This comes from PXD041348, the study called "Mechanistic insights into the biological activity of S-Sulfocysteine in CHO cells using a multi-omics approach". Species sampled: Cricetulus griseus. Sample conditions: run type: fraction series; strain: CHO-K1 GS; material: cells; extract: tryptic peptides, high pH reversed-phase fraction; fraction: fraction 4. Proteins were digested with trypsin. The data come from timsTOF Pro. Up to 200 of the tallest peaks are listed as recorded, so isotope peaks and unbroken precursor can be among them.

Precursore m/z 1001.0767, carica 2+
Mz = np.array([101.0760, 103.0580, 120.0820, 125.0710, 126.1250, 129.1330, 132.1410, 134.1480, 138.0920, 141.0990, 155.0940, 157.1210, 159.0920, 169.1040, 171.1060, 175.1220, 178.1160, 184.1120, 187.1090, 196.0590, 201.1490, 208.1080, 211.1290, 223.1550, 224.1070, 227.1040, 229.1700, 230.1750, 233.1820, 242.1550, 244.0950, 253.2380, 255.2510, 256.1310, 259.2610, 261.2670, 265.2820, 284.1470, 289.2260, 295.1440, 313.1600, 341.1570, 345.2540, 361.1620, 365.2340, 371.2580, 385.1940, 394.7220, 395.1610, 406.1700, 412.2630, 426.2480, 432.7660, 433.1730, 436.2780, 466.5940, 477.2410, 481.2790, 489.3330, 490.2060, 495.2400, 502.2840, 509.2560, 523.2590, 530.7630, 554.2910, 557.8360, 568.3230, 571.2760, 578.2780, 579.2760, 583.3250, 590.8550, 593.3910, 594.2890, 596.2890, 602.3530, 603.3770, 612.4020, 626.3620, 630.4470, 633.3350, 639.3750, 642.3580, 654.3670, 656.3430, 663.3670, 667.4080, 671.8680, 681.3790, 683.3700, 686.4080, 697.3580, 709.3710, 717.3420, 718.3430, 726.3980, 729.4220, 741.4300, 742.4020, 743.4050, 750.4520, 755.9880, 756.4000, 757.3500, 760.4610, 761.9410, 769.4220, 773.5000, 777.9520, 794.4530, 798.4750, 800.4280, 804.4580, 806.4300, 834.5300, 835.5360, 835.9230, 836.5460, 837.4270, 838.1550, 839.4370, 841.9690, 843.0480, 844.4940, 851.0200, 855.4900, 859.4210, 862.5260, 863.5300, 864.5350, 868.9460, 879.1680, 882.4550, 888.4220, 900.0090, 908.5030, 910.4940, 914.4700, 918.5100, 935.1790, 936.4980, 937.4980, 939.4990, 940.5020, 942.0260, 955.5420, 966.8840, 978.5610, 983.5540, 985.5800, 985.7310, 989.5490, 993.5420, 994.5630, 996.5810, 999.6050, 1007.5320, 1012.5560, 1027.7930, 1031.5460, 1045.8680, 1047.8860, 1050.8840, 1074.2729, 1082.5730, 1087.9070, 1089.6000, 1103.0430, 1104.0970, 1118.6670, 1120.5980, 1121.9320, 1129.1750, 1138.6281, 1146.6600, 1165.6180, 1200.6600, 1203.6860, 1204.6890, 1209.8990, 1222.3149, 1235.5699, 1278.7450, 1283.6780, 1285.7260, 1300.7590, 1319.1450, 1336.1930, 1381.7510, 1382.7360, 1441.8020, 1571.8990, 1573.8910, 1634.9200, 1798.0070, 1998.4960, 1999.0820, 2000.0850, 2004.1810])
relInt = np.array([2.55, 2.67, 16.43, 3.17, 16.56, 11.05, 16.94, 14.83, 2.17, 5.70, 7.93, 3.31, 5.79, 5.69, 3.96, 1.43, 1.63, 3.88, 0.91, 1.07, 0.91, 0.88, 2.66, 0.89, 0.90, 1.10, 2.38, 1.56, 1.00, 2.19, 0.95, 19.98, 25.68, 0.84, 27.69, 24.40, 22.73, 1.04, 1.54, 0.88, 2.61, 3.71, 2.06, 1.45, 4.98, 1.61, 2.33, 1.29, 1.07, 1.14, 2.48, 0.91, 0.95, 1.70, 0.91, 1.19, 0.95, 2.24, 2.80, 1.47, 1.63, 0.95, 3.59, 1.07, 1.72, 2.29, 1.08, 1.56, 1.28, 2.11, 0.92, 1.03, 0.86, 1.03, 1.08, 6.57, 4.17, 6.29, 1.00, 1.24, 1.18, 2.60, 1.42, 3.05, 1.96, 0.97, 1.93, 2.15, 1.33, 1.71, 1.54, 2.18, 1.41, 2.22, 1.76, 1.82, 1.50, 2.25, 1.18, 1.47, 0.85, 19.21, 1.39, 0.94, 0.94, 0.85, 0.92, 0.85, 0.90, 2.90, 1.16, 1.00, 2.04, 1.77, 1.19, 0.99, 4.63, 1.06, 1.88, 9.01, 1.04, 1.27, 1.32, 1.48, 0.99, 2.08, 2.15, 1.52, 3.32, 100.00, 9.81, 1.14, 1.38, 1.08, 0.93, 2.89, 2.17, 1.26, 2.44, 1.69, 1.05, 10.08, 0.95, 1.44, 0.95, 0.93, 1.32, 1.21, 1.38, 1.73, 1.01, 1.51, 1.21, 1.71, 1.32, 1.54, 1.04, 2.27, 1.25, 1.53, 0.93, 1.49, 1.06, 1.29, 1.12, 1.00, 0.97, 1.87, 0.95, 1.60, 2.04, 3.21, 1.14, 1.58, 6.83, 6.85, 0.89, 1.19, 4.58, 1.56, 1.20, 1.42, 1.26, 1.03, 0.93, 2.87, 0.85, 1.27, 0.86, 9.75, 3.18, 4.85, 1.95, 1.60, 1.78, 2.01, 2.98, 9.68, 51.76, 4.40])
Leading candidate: [TMTpro]-LANFIPWGPASIQVAL (prob. 0.80)
Measured neutral mass: 2000.139 Da
Annotation:
m/z 863.5300: b5
m/z 750.4520: b4
m/z 132.1410: reporter ion
m/z 126.1250: reporter ion
m/z 120.0820: F immonium
m/z 134.1480: reporter ion
m/z 129.1330: reporter ion
m/z 864.5350: b5 isotope
m/z 1381.7510: y13-NH3
m/z 1146.6600: b7
m/z 1138.6281: y11
m/z 603.3770: b3
m/z 159.0920: W immonium
m/z 1441.8020: b11-NH3
m/z 835.5360: a5
m/z 1203.6860: b8
m/z 1120.5980: y11-H2O
m/z 489.3330: b2
m/z 855.4900: y9
m/z 1118.6670: a7
m/z 1571.8990: b12
m/z 836.5460: a5 isotope
m/z 1204.6890: b8 isotope
m/z 798.4750: y8
m/z 1300.7590: b9
m/z 256.1310: internal PAS